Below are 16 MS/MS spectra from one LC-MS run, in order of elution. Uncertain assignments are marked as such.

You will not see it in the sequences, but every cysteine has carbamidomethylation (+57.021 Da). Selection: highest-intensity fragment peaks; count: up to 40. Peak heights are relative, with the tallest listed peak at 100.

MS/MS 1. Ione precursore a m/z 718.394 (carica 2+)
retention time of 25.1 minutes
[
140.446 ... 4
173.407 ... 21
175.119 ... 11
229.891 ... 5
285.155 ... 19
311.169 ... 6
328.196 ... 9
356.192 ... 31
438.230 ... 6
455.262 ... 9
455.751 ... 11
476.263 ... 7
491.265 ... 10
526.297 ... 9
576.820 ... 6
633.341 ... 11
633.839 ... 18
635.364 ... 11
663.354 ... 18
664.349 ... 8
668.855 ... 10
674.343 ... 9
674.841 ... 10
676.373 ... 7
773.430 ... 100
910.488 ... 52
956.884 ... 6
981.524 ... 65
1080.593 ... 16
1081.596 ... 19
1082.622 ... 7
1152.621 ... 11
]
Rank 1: VANAVAHPSIVW[+15.9949]R
Confidence: fair
Not ruled out: none
Fragment ions:
- 175.119: y1
- 476.263: y3
- 676.373: y5
- 773.430: y6
- 910.488: y7
- 455.751: y7²⁺
- 981.524: y8
- 491.265: y8²⁺
- 1080.593: y9
- 633.341: y11²⁺
- 668.855: y12²⁺
- 285.155: b3
- 356.192: b4
- 455.262: b5
- 526.297: b6
- 663.354: b7
- 438.230: b5-NH3
- 328.196: a4
- 635.364: a7
- 1081.596: y9+i

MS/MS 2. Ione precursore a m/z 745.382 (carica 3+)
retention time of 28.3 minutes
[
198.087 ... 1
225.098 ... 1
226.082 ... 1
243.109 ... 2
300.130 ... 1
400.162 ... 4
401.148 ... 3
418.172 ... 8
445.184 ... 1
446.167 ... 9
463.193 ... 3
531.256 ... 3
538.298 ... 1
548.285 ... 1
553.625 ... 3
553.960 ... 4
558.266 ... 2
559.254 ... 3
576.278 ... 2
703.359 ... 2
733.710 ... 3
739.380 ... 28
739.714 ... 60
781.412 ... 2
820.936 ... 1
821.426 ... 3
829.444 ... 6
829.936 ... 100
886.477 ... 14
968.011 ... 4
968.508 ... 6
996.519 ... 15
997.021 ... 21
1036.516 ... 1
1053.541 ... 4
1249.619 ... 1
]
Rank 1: QNGYIPGVRPGQ[+0.9840]ATQQYLSR
Confidence: speculative
Not ruled out: QNGYIPGVRPGQATQQ[+0.9840]YLSR (speculative); QNGYIPGVRPGQATQ[+0.9840]QYLSR (speculative)
Same sequence; the site is what is uncertain.
Fragment ions, assuming the first:
- 538.298: y4
- 1249.619: y11
- 703.359: y12²⁺
- 781.412: y14²⁺
- 829.936: y15²⁺
- 886.477: y16²⁺
- 968.011: y17²⁺
- 996.519: y18²⁺
- 1053.541: y19²⁺
- 243.109: b2
- 300.130: b3
- 463.193: b4
- 576.278: b5
- 820.936: y15-H2O²⁺
- 821.426: y15-NH3²⁺
- 225.098: b2-H2O
- 226.082: b2-NH3
- 445.184: b4-H2O
- 446.167: b4-NH3
- 558.266: b5-H2O
- 559.254: b5-NH3
- 548.285: a5
- 739.380: precursor-H2O³⁺
- 739.714: precursor-NH3³⁺
- 968.508: y17²⁺+i
- 997.021: y18²⁺+i

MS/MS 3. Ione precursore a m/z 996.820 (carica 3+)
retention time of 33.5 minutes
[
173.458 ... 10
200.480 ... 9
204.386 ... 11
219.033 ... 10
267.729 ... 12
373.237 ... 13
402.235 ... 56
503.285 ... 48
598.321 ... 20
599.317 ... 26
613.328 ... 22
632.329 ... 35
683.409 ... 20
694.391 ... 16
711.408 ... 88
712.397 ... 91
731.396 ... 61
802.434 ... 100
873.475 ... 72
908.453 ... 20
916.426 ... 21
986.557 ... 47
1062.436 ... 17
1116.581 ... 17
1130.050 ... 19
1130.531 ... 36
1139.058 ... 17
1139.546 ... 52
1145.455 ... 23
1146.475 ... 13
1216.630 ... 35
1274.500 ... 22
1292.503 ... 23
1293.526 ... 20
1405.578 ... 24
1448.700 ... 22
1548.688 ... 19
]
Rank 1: LLEQ[+0.9840]AGVPSSNANSATCATELAAVQ[+0.9840]TPTGK
Confidence: speculative
Not ruled out: LLEQAGVPSSNAN[+0.9840]SATCATELAAVQ[+0.9840]TPTGK (speculative); LLEQAGVPSSN[+0.9840]ANSATCATELAAVQ[+0.9840]TPTGK (speculative)
Same sequence; the site is what is uncertain.
Fragment ions, assuming the first:
- 402.235: y4
- 503.285: y5
- 632.329: y6
- 731.396: y7
- 802.434: y8
- 873.475: y9
- 986.557: y10
- 1216.630: y12
- 1139.058: y23²⁺
- 613.328: b6
- 712.397: b7
- 1130.050: y23-H2O²⁺
- 1130.531: y23-NH3²⁺
- 694.391: b7-H2O

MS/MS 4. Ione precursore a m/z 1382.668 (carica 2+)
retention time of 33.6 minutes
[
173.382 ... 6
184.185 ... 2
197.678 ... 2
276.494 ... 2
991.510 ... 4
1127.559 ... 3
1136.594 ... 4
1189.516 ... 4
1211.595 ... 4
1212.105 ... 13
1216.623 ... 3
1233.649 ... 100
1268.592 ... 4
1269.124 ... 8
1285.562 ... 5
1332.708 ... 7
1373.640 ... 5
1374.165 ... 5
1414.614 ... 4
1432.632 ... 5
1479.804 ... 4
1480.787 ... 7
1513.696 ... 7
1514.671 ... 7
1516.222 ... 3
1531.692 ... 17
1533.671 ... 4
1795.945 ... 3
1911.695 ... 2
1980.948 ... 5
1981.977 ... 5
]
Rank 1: VENPAGTN[+0.9840]GQ[+0.9840]SEVFVPPSGHVAGVWAR
Confidence: fair
Not ruled out: none
Fragment ions:
- 1136.594: y11
- 1233.649: y12
- 1332.708: y13
- 1479.804: y14
- 1127.559: y22²⁺
- 1211.595: y24²⁺
- 1268.592: y25²⁺
- 1285.562: b13
- 1432.632: b14
- 1531.692: b15
- 1216.623: y12-NH3
- 1414.614: b14-H2O
- 1513.696: b15-H2O
- 1514.671: b15-NH3
- 1373.640: precursor-H2O²⁺
- 1374.165: precursor-NH3²⁺

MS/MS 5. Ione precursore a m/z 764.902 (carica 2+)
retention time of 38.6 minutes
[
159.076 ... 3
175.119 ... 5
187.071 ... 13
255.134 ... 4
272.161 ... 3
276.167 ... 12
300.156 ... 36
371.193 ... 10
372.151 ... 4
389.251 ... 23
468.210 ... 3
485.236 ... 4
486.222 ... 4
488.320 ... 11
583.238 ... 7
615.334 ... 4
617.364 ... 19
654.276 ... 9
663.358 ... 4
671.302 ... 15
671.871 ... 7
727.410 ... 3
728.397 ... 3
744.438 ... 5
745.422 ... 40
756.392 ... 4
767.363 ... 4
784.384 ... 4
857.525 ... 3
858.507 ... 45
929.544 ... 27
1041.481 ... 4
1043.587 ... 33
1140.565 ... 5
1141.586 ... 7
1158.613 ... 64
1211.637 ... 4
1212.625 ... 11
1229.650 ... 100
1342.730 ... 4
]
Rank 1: DAIADNALQQ[+0.9840]VLTR
Confidence: firm
Not ruled out: none
Bonds covered: 12 of 13
Fragment ions:
- 175.119: y1
- 276.167: y2
- 389.251: y3
- 488.320: y4
- 617.364: y5
- 745.422: y6
- 858.507: y7
- 929.544: y8
- 1043.587: y9
- 1158.613: y10
- 1229.650: y11
- 615.334: y11²⁺
- 1342.730: y12
- 671.871: y12²⁺
- 187.071: b2
- 300.156: b3
- 371.193: b4
- 486.222: b5
- 671.302: b7
- 784.384: b8
- 1041.481: b10
- 1140.565: b11
- 727.410: y6-H2O
- 728.397: y6-NH3
- 1141.586: y10-NH3
- 1211.637: y11-H2O
- 1212.625: y11-NH3
- 663.358: y12-NH3²⁺
- 468.210: b5-H2O
- 583.238: b6-NH3
- 654.276: b7-NH3
- 767.363: b8-NH3
- 159.076: a2
- 272.161: a3
- 756.392: precursor-NH3²⁺
- 372.151: internal-ADNA

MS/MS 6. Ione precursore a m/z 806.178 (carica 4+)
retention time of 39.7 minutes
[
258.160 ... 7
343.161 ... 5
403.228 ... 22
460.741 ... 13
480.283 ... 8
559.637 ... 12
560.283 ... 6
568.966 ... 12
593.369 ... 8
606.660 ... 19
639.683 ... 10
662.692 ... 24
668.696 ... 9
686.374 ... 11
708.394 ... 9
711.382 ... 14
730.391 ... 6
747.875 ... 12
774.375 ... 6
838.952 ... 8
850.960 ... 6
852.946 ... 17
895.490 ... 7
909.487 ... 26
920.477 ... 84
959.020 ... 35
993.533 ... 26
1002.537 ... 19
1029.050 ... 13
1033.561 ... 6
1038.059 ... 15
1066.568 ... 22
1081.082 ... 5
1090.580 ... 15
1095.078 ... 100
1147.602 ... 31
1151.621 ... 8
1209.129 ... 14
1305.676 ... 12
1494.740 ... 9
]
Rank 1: WVDWHVVHQLGHPILVSAGGIN[+0.9840]PDIYAVK
Confidence: good
Not ruled out: none
Bonds covered: 13 of 28
Fragment ions:
- 480.283: y4
- 593.369: y5
- 708.394: y6
- 403.228: y7²⁺
- 920.477: y8
- 460.741: y8²⁺
- 1033.561: y9
- 1090.580: y10
- 1147.602: y11
- 1305.676: y13
- 1494.740: b12
- 747.875: b12²⁺
- 852.946: b14²⁺
- 568.966: b14³⁺
- 909.487: b15²⁺
- 606.660: b15³⁺
- 959.020: b16²⁺
- 639.683: b16³⁺
- 1002.537: b17²⁺
- 668.696: b17³⁺
- 1038.059: b18²⁺
- 1066.568: b19²⁺
- 711.382: b19³⁺
- 1095.078: b20²⁺
- 730.391: b20³⁺
- 1151.621: b21²⁺
- 1209.129: b22²⁺
- 993.533: b17-H2O²⁺
- 1029.050: b18-H2O²⁺
- 258.160: a2
- 343.161: internal-GGIN[+0.9840]

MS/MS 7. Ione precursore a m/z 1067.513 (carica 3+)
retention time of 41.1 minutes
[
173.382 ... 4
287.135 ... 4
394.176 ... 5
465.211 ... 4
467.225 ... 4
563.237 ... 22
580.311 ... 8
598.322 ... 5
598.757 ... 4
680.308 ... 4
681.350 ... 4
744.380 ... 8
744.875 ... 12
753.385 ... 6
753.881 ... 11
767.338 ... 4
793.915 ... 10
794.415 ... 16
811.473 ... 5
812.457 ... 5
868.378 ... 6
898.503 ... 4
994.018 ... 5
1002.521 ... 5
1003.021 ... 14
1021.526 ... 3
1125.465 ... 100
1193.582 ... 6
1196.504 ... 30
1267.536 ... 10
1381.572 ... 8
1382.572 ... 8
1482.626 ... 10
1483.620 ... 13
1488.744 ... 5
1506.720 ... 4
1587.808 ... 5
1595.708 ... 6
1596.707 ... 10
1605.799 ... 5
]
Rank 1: Q[+0.9840]AGINITLSSASFNTVITNAAPCTSSQASCK
Confidence: fair
Not ruled out: QAGINITLSSASFNTVITN[+0.9840]AAPCTSSQASCK (speculative)
Same sequence; the site is what is uncertain.
Fragment ions, assuming the first:
- 394.176: y3
- 465.211: y4
- 680.308: y6
- 767.338: y7
- 868.378: y8
- 1125.465: y10
- 563.237: y10²⁺
- 1196.504: y11
- 598.757: y11²⁺
- 1267.536: y12
- 1381.572: y13
- 1482.626: y14
- 1595.708: y15
- 598.322: b6
- 812.457: b8
- 1506.720: b15
- 1605.799: b16
- 467.225: b5-H2O
- 580.311: b6-H2O
- 681.350: b7-H2O
- 1488.744: b15-H2O
- 1587.808: b16-H2O
- 287.135: internal-TNA
- 1382.572: y13+i
- 1483.620: y14+i
- 1596.707: y15+i

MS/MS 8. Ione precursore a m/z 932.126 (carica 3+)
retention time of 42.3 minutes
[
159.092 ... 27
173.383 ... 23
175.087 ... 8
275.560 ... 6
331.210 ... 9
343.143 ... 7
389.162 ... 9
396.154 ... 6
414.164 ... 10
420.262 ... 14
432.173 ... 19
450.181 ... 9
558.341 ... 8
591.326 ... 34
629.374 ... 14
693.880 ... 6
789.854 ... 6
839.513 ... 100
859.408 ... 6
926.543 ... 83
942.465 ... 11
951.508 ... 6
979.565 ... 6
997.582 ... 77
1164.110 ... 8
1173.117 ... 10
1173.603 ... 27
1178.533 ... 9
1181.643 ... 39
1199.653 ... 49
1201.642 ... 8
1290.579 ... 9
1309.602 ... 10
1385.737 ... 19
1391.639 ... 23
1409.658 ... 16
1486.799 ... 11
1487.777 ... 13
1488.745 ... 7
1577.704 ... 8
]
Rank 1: SSSTSPSGSATSGTITWW[+15.9949]ASPIAQVGVR
Confidence: tentative
Not ruled out: none
Fragment ions:
- 331.210: y3
- 558.341: y5
- 629.374: y6
- 839.513: y8
- 420.262: y8²⁺
- 926.543: y9
- 997.582: y10
- 1199.653: y11
- 1385.737: y12
- 1486.799: y13
- 1173.117: y23²⁺
- 450.181: b5
- 1409.658: b16
- 979.565: y10-H2O
- 1181.643: y11-H2O
- 591.326: y11-H2O²⁺
- 1164.110: y23-H2O²⁺
- 432.173: b5-H2O
- 1290.579: b15-H2O
- 1391.639: b16-H2O
- 1577.704: b17-H2O
- 389.162: internal-WW[+15.9949]
- 159.092: immonium W

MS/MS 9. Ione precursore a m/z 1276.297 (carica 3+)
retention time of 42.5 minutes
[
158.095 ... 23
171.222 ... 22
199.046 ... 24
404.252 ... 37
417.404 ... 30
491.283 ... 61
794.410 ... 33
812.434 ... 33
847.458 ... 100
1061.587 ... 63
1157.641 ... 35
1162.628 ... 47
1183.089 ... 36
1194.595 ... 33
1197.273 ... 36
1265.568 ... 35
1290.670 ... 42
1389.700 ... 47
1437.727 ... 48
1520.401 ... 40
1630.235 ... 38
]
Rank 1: SLSVNTNISAIEAYNNLNATNNAM[+15.9949]QTTIN[+0.9840]QLSSGLK
Confidence: speculative
Not ruled out: SLSVNTNISAIEAYNNLNATNNAM[+15.9949]QTTINQ[+0.9840]LSSGLK (speculative)
Same sequence; the site is what is uncertain.
Fragment ions, assuming the first:
- 404.252: y4
- 491.283: y5
- 847.458: y8
- 1061.587: y10
- 1162.628: y11
- 1437.727: y13

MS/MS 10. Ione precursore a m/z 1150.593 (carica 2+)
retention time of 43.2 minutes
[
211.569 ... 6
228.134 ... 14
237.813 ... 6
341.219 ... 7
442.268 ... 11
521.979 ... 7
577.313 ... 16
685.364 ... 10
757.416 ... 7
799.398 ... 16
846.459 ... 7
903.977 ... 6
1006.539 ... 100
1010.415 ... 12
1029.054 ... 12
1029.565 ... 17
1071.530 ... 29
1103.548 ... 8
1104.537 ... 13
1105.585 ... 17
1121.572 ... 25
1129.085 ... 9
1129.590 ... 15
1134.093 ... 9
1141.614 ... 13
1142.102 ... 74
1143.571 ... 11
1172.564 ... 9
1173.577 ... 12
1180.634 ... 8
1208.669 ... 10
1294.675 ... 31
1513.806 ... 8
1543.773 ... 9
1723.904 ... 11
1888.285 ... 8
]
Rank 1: NEQSLLNPIGIN[+0.9840]CIRPFGTR
Confidence: good
Not ruled out: none
Bonds covered: 6 of 19
Fragment ions:
- 577.313: y5
- 1006.539: y8
- 1121.572: y9
- 1029.054: y18²⁺
- 685.364: b6
- 799.398: b7
- 1294.675: b12
- 1723.904: b15
- 1103.548: y9-H2O
- 1104.537: y9-NH3
- 1141.614: precursor-H2O²⁺
- 1142.102: precursor-NH3²⁺
- 442.268: internal-QSLL
- 1029.565: y18²⁺+i

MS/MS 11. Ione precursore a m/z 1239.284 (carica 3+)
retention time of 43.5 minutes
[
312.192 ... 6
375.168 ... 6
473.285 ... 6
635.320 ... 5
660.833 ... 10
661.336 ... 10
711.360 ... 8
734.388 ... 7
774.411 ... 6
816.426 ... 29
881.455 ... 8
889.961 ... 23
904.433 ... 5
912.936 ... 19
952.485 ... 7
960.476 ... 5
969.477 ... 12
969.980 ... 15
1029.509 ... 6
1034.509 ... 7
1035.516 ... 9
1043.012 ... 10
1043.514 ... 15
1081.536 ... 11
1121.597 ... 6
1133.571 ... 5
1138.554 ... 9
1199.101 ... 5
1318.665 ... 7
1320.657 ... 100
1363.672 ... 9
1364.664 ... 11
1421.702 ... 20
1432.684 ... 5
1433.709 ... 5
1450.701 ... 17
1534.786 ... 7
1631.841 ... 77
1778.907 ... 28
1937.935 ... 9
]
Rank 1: unknown

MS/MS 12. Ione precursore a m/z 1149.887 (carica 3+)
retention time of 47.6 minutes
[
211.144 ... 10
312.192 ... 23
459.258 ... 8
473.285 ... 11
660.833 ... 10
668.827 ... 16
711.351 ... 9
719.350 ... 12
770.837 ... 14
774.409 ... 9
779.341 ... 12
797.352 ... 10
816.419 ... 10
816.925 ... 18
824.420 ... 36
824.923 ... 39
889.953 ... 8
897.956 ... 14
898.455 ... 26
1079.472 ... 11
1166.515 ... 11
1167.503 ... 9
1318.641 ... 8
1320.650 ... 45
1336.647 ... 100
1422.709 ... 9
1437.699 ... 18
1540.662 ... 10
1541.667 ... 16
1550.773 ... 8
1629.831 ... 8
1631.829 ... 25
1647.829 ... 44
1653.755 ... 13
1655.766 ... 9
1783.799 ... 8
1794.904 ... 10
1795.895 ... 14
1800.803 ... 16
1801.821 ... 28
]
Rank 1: GGTAYFAEGPGASPNYIFPLTP[+15.9949]STNFSVDNLAR
Confidence: speculative
Not ruled out: none
Fragment ions:
- 473.285: y4
- 774.409: y7
- 1336.647: y12
- 668.827: y12²⁺
- 1437.699: y13
- 719.350: y13²⁺
- 1550.773: y14
- 1647.829: y15
- 824.420: y15²⁺
- 1794.904: y16
- 897.956: y16²⁺
- 797.352: b8
- 1079.472: b12
- 1166.515: b13
- 1540.662: b16
- 1653.755: b17
- 1800.803: b18
- 1318.641: y12-H2O
- 1629.831: y15-H2O
- 779.341: b8-H2O
- 1783.799: b18-NH3
- 211.144: internal-PL
- 312.192: internal-PLT
- 459.258: internal-FPLT
- 824.923: y15²⁺+i
- 898.455: y16²⁺+i
- 1541.667: b16+i
- 1795.895: y16+i
- 1801.821: b18+i

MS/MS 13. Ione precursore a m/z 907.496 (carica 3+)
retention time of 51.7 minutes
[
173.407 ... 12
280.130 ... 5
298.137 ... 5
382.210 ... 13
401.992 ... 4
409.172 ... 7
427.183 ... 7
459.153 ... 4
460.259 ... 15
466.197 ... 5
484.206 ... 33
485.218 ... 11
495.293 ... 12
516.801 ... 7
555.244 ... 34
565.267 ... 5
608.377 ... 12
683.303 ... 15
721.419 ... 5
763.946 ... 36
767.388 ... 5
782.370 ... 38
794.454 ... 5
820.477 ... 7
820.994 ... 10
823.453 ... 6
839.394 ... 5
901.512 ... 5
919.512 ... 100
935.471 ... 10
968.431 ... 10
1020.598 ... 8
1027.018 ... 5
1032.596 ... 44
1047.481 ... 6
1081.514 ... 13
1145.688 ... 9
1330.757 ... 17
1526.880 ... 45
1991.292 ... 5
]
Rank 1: IN[-17.0265]SEGAQVGELLPVGQILPTSTSVSLK
Confidence: fair
Not ruled out: none
Fragment ions:
- 721.419: y7
- 919.512: y9
- 460.259: y9²⁺
- 1032.596: y10
- 516.801: y10²⁺
- 1145.688: y11
- 1330.757: y13
- 1526.880: y15
- 763.946: y15²⁺
- 820.477: y16²⁺
- 298.137: b3
- 427.183: b4
- 484.206: b5
- 555.244: b6
- 683.303: b7
- 782.370: b8
- 839.394: b9
- 968.431: b10
- 1081.514: b11
- 901.512: y9-H2O
- 280.130: b3-H2O
- 409.172: b4-H2O
- 466.197: b5-H2O
- 382.210: internal-PVGQ
- 495.293: internal-PVGQI
- 608.377: internal-PVGQIL

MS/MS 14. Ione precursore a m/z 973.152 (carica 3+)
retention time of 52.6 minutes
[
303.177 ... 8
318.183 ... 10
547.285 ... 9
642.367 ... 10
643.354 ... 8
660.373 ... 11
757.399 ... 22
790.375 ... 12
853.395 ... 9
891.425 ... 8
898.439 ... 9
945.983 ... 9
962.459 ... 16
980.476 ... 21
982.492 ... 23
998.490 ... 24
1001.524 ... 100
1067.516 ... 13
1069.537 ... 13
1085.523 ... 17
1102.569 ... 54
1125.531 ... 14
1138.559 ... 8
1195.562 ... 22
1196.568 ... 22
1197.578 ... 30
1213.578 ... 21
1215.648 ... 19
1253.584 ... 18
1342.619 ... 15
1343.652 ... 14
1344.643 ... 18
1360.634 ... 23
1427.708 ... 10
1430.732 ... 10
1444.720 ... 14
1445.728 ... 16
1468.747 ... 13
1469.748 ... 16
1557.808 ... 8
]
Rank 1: TLNAFLGGLWQDGALFGASP[+15.9949]EEAFYVK
Confidence: speculative
Not ruled out: none
Fragment ions:
- 998.490: y8
- 1085.523: y9
- 1213.578: y11
- 1360.634: y12
- 547.285: b5
- 660.373: b6
- 1444.720: b14
- 1557.808: b15
- 980.476: y8-H2O
- 1067.516: y9-H2O
- 1138.559: y10-H2O
- 1195.562: y11-H2O
- 1196.568: y11-NH3
- 1342.619: y12-H2O
- 1343.652: y25-NH3²⁺
- 642.367: b6-H2O
- 643.354: b6-NH3
- 757.399: b8-NH3
- 1427.708: b14-NH3
- 318.183: internal-FLG
- 1197.578: y11-NH3+i
- 1445.728: b14+i

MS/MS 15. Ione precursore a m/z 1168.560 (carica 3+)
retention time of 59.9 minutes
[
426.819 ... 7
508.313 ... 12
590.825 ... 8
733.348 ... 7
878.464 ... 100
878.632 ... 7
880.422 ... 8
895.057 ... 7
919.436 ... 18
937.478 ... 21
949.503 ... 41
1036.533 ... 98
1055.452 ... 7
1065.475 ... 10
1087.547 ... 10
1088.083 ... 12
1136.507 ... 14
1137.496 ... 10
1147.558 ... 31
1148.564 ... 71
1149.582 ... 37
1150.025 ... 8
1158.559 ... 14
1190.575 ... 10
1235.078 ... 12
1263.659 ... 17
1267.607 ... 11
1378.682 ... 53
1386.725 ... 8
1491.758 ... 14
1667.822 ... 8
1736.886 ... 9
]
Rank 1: YFSNANSLN[+0.9840]AALQSGQ[+0.9840]VNMIDNLSAPSDATLFK
Confidence: speculative
Not ruled out: YFSNAN[+0.9840]SLNAALQSGQ[+0.9840]VNMIDNLSAPSDATLFK (speculative); YFSN[+0.9840]ANSLNAALQSGQ[+0.9840]VNMIDNLSAPSDATLFK (speculative); YFSNANSLN[+0.9840]AALQ[+0.9840]SGQVNMIDNLSAPSDATLFK (speculative)
Same sequence; the site is what is uncertain.
Fragment ions, assuming the first:
- 508.313: y4
- 878.464: y8
- 949.503: y9
- 1036.533: y10
- 1263.659: y12
- 1378.682: y13
- 1491.758: y14
- 1736.886: y16
- 1267.607: b12
- 1065.475: b10-H2O
- 1136.507: b11-H2O
- 1137.496: b11-NH3

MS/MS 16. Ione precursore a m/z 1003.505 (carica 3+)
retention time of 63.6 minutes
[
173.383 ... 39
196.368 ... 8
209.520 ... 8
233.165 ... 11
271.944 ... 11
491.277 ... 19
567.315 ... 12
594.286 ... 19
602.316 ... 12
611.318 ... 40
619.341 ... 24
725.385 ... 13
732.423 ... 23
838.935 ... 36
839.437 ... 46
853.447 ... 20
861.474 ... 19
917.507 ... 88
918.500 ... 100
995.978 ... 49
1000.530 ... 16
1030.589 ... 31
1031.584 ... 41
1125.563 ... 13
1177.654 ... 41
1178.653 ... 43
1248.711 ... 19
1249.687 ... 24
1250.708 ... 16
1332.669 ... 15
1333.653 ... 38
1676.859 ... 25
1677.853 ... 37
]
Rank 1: ATNPGAVLEFGFQPNDTAFLGQ[+0.9840]LQSSGIK
Confidence: good
Not ruled out: none
Bonds covered: 12 of 28
Fragment ions:
- 491.277: y5
- 619.341: y6
- 732.423: y7
- 861.474: y8
- 918.500: y9
- 1031.584: y10
- 1178.653: y11
- 1249.687: y12
- 1676.859: y16
- 838.935: y16²⁺
- 611.318: b7
- 853.447: b9
- 1000.530: b10
- 1332.669: b13
- 602.316: y6-NH3
- 594.286: b7-NH3
- 567.315: internal-PGAVLE
- 839.437: y16²⁺+i
- 1677.853: y16+i

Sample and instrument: Source organism: Ferrimicrobium acidiphilum DSM 19497. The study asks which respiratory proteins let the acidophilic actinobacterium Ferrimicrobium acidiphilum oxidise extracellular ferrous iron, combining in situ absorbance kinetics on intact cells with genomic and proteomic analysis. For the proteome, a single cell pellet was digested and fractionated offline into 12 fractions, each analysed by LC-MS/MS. The sample: strain: DSM 19497; material: cells. Protein cleavage by trypsin. Measured on Orbitrap Fusion (HCD).